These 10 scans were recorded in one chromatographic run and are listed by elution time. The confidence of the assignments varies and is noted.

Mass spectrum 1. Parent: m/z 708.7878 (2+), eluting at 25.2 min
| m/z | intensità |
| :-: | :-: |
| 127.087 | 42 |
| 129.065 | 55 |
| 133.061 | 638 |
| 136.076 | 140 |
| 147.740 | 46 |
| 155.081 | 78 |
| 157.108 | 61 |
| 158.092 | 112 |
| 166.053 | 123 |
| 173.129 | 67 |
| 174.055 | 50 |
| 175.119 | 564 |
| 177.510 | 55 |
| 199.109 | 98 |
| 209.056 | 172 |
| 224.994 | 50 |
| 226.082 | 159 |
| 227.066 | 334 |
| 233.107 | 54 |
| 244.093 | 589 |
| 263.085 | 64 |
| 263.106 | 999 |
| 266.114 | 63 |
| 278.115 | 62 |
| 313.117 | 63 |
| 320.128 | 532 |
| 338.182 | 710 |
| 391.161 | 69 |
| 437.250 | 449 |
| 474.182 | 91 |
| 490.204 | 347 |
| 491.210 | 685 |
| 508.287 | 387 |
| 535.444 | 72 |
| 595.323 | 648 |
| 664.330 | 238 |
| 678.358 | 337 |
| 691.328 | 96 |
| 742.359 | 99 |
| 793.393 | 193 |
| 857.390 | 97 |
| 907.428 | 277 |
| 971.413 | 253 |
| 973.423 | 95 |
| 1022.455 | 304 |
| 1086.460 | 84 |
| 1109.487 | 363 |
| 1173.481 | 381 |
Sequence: DQSDNDM(+15.99)SAVYR
Match probability: 99%
Mass error: -0.9 ppm; Share of listed intensity explained: 56%
Labelled peaks: 136.08 Y immonium; 157.11 y1-H2O; 158.09 y1-NH3; 175.12 y1; 226.08 b2-H2O; 227.07 b2-NH3; 244.09 b2; 313.12 b3-H2O; 338.18 y2; 437.25 y3; 508.29 y4; 595.32 y5; 678.36 y6-CH4SO; 742.36 y6; 857.39 y7; 907.43 y8-CH4SO; 971.41 y8; 1022.46 y9-CH4SO; 1086.46 y9; 1109.49 y10-CH4SO; 1173.48 y10

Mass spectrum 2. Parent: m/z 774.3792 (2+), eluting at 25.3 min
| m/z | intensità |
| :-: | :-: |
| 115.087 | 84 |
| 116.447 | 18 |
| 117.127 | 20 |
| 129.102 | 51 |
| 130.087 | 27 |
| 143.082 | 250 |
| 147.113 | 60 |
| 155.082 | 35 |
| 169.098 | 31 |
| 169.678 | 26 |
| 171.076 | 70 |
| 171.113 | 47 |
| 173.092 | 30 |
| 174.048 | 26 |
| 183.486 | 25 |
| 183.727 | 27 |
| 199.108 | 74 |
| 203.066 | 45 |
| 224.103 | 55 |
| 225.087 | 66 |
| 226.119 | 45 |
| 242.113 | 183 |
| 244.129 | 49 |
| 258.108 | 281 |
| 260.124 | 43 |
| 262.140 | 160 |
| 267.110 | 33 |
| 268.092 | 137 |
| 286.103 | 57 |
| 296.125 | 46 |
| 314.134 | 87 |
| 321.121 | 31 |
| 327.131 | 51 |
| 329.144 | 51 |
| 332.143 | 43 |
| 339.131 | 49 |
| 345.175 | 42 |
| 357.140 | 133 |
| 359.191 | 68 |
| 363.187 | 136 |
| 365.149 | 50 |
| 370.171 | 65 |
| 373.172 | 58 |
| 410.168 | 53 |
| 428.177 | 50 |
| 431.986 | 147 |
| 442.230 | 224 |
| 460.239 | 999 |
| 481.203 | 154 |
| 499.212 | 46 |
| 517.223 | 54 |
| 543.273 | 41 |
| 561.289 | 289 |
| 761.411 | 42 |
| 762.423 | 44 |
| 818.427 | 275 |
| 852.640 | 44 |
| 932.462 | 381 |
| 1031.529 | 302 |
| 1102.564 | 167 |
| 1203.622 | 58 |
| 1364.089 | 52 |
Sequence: AADSTAVNGSITPTDK
Match probability: 99%
Mass error: -2.3 ppm; Share of listed intensity explained: 75%
Labelled peaks: 115.09 a2; 129.10 y1-H2O; 130.09 y1-NH3; 143.08 b2; 147.11 y1; 155.08 int. TA-H2O; 171.11 int. AV; 173.09 int. TA; 199.11 int. TP; 203.07 int. DS; 242.11 int. STA-H2O; 244.13 y2-H2O; 258.11 b3; 260.12 int. STA; 262.14 y2; 296.13 int. PTD-H2O; 314.13 int. PTD; 327.13 b4-H2O; 345.18 y3-H2O; 359.19 int. STAV; 363.19 y3; 428.18 b5-H2O; 442.23 y4-H2O; 460.24 y4; 499.21 b6-H2O; 517.22 b6; 543.27 y5-H2O; 561.29 y5; 761.41 y7; 818.43 y8; 932.46 y9; 1031.53 y10; 1102.56 y11; 1203.62 y12

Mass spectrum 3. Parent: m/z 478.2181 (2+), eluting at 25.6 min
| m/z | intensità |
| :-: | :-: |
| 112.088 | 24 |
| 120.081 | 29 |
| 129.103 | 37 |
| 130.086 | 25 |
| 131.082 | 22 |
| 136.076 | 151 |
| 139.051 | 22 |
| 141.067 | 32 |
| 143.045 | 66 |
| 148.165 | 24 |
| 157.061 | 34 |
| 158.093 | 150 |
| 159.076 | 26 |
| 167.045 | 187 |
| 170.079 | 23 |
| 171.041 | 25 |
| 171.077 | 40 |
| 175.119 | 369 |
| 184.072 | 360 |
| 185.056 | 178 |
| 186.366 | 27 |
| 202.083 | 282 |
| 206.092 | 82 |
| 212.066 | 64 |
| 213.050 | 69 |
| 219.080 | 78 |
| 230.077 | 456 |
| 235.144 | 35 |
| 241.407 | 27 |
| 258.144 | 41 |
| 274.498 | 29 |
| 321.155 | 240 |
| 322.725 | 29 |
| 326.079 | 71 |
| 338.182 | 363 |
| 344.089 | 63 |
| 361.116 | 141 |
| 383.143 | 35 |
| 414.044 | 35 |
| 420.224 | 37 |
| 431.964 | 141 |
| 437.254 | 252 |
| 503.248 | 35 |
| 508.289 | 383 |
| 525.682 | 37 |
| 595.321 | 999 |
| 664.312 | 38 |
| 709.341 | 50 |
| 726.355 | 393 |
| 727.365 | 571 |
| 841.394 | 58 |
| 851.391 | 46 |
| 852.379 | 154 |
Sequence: NDMSAVYR
Match probability: 99%
Mass error: -1.3 ppm; Share of listed intensity explained: 66%
Labelled peaks: 112.09 R-NH3 immonium; 131.08 int. SA-CO; 136.08 Y immonium; 141.07 int. SA-H2O; 158.09 y1-NH3; 159.08 int. SA; 175.12 y1; 202.08 a2; 212.07 b2-H2O; 213.05 b2-NH3; 219.08 int. MS; 230.08 b2; 258.14 int. SAV; 321.16 y2-NH3; 338.18 y2; 344.09 b3-NH3; 361.12 b3; 420.22 y3-NH3; 437.25 y3; 508.29 y4; 595.32 y5; 709.34 y6-NH3; 726.36 y6; 841.39 y7

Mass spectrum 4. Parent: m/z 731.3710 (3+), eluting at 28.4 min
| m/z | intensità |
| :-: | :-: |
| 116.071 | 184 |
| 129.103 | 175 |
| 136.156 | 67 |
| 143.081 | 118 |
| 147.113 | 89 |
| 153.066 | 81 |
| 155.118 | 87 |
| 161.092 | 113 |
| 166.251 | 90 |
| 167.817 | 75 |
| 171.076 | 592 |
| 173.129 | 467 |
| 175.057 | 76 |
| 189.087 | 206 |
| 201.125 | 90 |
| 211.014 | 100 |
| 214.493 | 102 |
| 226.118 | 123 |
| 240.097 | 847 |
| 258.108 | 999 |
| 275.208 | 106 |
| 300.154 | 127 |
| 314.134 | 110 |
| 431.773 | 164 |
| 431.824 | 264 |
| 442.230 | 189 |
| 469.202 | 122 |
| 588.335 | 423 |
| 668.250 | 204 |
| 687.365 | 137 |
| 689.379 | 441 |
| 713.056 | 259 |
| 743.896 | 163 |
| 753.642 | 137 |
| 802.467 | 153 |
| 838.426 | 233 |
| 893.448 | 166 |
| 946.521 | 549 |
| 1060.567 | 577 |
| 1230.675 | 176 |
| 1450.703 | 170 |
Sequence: STSIQAADSTAVNGSITPTDKK
Match probability: 90%
Mass error: -2.6 ppm; Share of listed intensity explained: 64%
Labelled peaks: 129.10 y1-H2O; 143.08 int. AA; 147.11 y1; 161.09 a2; 171.08 b2-H2O; 173.13 int. SI-CO; 189.09 b2; 201.13 int. SI; 258.11 b3-H2O; 275.21 y2; 300.15 int. TPT; 314.13 int. PTD; 442.23 int. PTDK; 588.34 y5; 689.38 y6; 802.47 y7; 838.43 y17 2+; 893.45 y18-H2O 2+; 946.52 y9; 1060.57 y10; 1230.68 y12

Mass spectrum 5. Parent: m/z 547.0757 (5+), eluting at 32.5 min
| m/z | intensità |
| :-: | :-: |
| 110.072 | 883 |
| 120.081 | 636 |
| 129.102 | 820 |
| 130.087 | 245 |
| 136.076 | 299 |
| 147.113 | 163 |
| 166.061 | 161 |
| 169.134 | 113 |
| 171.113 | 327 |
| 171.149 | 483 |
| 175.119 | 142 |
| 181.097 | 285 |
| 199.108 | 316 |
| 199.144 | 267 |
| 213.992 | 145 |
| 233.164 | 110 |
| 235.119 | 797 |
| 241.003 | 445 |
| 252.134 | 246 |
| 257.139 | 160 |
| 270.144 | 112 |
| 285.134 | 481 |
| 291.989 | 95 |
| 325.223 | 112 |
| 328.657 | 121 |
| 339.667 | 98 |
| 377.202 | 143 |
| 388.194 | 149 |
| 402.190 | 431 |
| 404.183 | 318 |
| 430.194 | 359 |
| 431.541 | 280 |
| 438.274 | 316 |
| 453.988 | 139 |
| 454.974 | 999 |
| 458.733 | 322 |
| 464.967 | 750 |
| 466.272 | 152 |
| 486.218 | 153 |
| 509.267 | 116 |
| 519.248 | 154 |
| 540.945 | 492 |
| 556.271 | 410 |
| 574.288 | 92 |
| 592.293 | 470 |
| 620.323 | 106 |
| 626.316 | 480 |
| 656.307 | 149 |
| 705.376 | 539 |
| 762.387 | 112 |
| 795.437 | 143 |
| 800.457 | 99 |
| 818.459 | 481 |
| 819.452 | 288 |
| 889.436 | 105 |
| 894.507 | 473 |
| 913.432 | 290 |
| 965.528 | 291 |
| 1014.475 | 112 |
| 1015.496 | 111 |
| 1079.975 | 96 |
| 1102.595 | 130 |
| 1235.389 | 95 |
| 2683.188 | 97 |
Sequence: PTASEPVKDADPHFHHFLLSQTEK
Match probability: 99%
Mass error: +0.7 ppm; Share of listed intensity explained: 44%
Labelled peaks: 110.07 H immonium; 120.08 F immonium; 129.10 y1-H2O; 130.09 y1-NH3; 147.11 y1; 171.11 a2; 181.10 b2-H2O; 199.11 b2; 252.13 b3-H2O; 270.14 b3; 325.22 int. PVK; 377.20 y3; 430.19 int. KDAD; 486.22 b5; 519.25 int. PHFH; 540.95 y13 3+; 592.29 y5; 620.32 y10 2+; 626.32 int. PVKDAD; 656.31 int. PHFHH; 705.38 y6; 762.39 y12 2+; 818.46 y7; 965.53 y8; 1102.60 y9

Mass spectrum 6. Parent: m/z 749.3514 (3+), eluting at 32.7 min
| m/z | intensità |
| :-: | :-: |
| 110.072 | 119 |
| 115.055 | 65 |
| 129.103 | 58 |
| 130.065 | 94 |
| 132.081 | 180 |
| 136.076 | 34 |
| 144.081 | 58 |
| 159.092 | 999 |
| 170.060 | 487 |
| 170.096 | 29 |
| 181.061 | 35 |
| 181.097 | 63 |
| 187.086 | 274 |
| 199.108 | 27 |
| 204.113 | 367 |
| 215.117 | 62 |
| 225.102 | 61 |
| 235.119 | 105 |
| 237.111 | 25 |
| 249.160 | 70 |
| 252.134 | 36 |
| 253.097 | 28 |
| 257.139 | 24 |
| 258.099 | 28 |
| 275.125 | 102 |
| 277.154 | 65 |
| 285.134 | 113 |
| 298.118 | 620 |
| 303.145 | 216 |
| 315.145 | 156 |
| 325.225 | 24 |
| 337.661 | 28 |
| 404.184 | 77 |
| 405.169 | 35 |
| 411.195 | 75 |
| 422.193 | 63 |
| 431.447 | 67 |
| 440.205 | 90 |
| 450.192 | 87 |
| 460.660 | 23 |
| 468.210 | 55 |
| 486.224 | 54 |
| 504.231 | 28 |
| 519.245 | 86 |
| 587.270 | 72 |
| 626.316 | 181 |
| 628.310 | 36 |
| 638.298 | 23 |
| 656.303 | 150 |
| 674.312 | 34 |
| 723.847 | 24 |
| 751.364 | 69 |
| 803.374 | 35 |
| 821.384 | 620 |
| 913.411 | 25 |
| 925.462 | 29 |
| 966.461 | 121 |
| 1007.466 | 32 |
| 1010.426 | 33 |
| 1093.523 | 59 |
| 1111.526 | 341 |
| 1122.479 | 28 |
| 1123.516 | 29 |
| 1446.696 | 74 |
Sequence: WQPTASEPVKDADPHFHHF
Match probability: 90%
Mass error: -0.8 ppm; Share of listed intensity explained: 57%
Labelled peaks: 110.07 H immonium; 159.09 W immonium; 181.10 int. PT-H2O; 199.11 int. PT; 235.12 int. PH; 275.13 int. HH; 285.13 y2-H2O; 298.12 b2-NH3; 303.15 y2; 315.15 b2; 325.23 int. PVK; 411.20 y6 2+; 422.19 y3-H2O; 440.21 y3; 504.23 y8 2+; 519.25 int. PHFH; 587.27 y4; 626.32 int. PVKDAD; 656.30 int. PHFHH; 723.85 y12 2+; 821.38 y6; 966.46 y17 2+; 1007.47 y8; 1122.48 y9; 1446.70 y12

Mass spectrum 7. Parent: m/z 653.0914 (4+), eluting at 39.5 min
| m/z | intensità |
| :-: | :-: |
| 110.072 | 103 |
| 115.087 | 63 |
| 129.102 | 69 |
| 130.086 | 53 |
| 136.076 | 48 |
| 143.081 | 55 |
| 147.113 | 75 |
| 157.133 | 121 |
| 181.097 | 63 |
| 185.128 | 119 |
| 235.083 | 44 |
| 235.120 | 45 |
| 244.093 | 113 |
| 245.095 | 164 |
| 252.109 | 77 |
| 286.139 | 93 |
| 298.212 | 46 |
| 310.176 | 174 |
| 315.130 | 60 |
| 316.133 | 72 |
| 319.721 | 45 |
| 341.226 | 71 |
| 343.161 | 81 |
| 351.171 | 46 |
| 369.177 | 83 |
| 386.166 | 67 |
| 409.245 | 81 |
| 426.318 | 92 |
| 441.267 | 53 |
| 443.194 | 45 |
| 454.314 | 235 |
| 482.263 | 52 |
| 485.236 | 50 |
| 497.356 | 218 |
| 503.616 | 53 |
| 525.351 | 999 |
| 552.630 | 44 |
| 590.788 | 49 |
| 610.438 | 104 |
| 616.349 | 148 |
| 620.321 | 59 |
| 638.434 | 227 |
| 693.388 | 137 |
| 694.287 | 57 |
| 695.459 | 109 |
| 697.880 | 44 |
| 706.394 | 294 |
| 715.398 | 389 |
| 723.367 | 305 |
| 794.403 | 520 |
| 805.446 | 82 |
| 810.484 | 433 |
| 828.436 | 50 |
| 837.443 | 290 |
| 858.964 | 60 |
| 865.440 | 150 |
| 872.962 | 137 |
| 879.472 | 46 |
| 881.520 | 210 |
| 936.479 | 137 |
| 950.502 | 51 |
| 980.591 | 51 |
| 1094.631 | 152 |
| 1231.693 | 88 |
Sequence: RLAIALGDAVNHPTPM(+15.99)AAAANEVYK
Match probability: 99%
Mass error: -2.6 ppm; Share of listed intensity explained: 88%
Labelled peaks: 110.07 H immonium; 115.09 int. AA-CO; 129.10 y1-H2O; 130.09 y1-NH3; 136.08 Y immonium; 143.08 int. AA; 147.11 y1; 157.13 int. LA-CO; 185.13 int. LA; 235.12 int. HP; 244.09 int. NE; 245.10 int. PM(+15.99); 252.11 int. NH; 286.14 int. LGD; 298.21 int. LAI; 310.18 y2; 315.13 int. ANE; 316.13 int. PM(+15.99)A; 319.72 b6 2+; 341.23 b3; 343.16 int. NEV; 386.17 int. AANE; 409.25 y3; 426.32 a4; 441.27 b9 2+; 443.19 int. PTPM(+15.99); 454.31 b4; 497.36 a5; 525.35 b5; 590.79 y11 2+; 610.44 a6; 616.35 b12 2+; 638.43 b6; 695.46 b7; 706.39 b14-H2O 2+; 715.40 b14 2+; 723.37 y6; 794.40 y7; 810.48 b8; 828.44 b16-H2O 2+; 837.44 b16 2+; 865.44 y8; 872.96 b17 2+; 881.52 b9; 936.48 y9; 980.59 b10; 1094.63 b11; 1231.69 b12

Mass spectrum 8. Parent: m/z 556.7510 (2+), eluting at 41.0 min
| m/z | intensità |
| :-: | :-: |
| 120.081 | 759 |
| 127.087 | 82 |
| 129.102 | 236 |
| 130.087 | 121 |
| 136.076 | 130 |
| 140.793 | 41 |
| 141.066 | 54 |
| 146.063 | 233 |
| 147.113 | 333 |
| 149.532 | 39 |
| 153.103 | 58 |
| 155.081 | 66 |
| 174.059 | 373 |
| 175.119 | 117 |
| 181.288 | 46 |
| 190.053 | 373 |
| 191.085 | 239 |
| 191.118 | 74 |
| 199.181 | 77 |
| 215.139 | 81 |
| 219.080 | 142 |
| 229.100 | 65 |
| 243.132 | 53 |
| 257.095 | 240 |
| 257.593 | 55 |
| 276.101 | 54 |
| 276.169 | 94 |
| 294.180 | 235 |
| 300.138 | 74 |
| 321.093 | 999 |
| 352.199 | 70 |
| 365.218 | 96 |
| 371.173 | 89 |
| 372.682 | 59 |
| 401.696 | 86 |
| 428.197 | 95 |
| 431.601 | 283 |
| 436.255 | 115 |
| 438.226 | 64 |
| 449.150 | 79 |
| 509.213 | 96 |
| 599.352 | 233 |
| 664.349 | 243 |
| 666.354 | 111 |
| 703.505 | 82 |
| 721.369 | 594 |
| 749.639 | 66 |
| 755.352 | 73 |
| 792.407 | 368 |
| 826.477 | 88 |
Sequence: (+42.01)-MM(+15.99)AGPMAAFK
Match probability: 60%
Other candidates: (+42.01)-M(+15.99)MAGPMAAFK, 40%
The site of the modification is ambiguous.
Labelled peaks, taking the likeliest candidate: 120.08 F immonium; 127.09 int. GP-CO; 129.10 y1-H2O; 130.09 y1-NH3; 146.06 a1; 147.11 y1; 155.08 int. GP; 174.06 b1; 191.09 int. M(+15.99)A-CO; 219.08 int. M(+15.99)A; 229.10 int. PM; 257.10 b2-CH4SO; 276.10 int. M(+15.99)AG; 276.17 y2-H2O; 294.18 y2; 300.14 int. PMA; 321.09 b2; 365.22 y3; 371.17 int. PMAA; 436.26 y4; 449.15 b4; 664.35 y6; 721.37 y7; 792.41 y8

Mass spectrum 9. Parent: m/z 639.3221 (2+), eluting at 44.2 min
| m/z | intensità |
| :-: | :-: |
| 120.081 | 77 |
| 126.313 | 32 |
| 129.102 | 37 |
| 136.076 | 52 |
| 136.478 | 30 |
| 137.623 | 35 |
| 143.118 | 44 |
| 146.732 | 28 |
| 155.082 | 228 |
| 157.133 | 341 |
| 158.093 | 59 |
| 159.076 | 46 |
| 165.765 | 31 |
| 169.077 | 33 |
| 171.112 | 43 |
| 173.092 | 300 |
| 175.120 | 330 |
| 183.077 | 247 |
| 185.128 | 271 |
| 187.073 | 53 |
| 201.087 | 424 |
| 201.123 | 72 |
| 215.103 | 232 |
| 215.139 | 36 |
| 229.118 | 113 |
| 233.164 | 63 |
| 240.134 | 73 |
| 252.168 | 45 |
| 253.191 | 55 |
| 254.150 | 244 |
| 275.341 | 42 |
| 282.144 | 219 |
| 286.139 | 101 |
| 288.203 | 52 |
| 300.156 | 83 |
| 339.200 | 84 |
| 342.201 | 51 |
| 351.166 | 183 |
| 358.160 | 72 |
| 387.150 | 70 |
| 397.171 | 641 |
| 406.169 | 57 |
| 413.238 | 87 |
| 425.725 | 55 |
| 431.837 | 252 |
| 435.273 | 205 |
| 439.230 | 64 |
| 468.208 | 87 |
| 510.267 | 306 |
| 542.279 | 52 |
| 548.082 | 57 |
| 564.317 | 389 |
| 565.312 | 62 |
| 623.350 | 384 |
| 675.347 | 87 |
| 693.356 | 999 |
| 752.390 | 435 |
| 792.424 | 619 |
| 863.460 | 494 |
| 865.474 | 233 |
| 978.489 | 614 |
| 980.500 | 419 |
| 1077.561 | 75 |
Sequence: Q(+0.98)AVDAVEEFLR
Match probability: 99%
Mass error: -0.2 ppm; Share of listed intensity explained: 60%
Labelled peaks: 120.08 F immonium; 143.12 int. AV-CO; 158.09 y1-NH3; 159.08 int. DA-CO; 171.11 int. AV; 173.09 a2; 175.12 y1; 183.08 b2-H2O; 187.07 int. DA; 201.09 b2; 201.12 int. VE-CO; 215.10 int. VD; 229.12 int. VE; 282.14 b3-H2O; 286.14 int. AVD; 288.20 y2; 300.16 b3; 358.16 int. VEE; 397.17 b4-H2O; 435.27 y3; 468.21 b5-H2O; 564.32 y4; 675.35 y5-H2O; 693.36 y5; 792.42 y6; 863.46 y7; 978.49 y8; 1077.56 y9

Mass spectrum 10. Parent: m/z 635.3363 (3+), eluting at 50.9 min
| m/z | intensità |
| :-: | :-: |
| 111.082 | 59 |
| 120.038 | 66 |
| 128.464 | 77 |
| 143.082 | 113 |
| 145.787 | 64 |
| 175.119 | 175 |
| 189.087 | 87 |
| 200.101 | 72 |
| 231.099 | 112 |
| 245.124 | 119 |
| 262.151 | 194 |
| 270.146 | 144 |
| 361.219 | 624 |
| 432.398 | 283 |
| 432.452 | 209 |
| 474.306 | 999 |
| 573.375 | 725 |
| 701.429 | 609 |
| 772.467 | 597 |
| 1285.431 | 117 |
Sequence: STVDADTVTELAQVIVSR
Match probability: 90%
Mass error: -1.5 ppm; Share of listed intensity explained: 82%
Labelled peaks: 175.12 y1; 189.09 b2; 200.10 int. AQ; 231.10 int. TE; 245.12 y2-NH3; 262.15 y2; 270.15 b3-H2O; 361.22 y3; 474.31 y4; 573.38 y5; 701.43 y6; 772.47 y7

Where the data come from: This sample is of Homo sapiens origin. Fragmentation was done with HCD.